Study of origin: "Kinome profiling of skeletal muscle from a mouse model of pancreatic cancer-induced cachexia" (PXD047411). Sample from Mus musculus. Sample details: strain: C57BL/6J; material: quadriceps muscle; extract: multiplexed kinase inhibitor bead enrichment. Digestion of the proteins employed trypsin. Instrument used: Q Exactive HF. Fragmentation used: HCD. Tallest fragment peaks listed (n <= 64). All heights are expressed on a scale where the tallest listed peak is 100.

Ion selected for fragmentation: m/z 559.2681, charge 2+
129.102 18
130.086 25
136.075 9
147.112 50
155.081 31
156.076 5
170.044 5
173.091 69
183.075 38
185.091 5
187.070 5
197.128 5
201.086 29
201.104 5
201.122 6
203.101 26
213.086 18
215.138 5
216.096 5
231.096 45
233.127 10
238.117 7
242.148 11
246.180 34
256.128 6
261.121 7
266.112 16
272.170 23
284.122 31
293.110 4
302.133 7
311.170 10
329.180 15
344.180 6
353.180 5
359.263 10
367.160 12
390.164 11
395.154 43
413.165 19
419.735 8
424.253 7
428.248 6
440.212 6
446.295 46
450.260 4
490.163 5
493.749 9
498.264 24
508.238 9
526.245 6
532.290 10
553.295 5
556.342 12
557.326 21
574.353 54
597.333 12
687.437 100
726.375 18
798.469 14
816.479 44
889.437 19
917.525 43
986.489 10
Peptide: MPYEVPEPR
Confidence in the match: high, 90%
Mods: none
Molecular formula: C50H76N12O15S
Monoisotopic mass: 1116.5274 Da
Intensity explained: 11%
Bonds covered: 6 of 8
From protein: Titin (Ttn, A2ASS6)
Protein positions: 33758-33766
Species: Mus musculus
Measured neutral mass: 1116.522 Da
Stretches of unproven order: P6-E7, P8-R9
Assigned peaks:
  498.264 y4
  272.170 y2
  889.437 y7
  726.375 y6
  597.333 y5
  986.489 y8
  493.749 y8(2+)
  136.075 immonium Y
  201.104 a2
Looks chimeric with: EATELQSIVK (2+), giving y1 147.112, b2 201.086, y2 246.180, b3 302.133, y3 359.263, y4 446.295, y5 574.353, y6 687.437, y7 816.479, y8 917.525